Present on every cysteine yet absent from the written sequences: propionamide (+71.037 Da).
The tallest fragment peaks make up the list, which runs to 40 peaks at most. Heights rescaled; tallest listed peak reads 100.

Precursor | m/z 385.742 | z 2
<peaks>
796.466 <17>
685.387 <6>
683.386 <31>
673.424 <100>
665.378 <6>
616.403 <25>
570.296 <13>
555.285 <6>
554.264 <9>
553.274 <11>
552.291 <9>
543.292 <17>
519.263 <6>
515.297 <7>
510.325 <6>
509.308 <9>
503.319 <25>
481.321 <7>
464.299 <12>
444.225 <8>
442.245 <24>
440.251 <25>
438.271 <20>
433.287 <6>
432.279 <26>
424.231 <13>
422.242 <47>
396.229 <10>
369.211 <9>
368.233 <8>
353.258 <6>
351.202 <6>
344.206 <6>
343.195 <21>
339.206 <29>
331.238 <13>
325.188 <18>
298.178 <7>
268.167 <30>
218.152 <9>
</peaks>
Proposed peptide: PGLATIAK, probability 0.99
PTMs: none
Theoretical neutral mass: 769.4698 Da
Explained intensity: 53%
Taxon: Homo sapiens
Residues whose order the peaks leave open: A7-K8
Peak assignments:
mz,ion
673.424,y7
422.242,b5-H2O
268.167,b3
339.206,b4
432.279,y4
616.403,y6
440.251,b5
503.319,y5
343.195,internal GLAT
331.238,y3
218.152,y2

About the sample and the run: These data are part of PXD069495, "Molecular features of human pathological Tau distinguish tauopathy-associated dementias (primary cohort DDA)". Sample origin: Homo sapiens. Sample conditions: material: cerebral cortex; clinical group: chronic traumatic encephalopathy; extract: sarkosyl-insoluble fraction. Proteins were proteolysed with trypsin. Run on timsTOF Pro.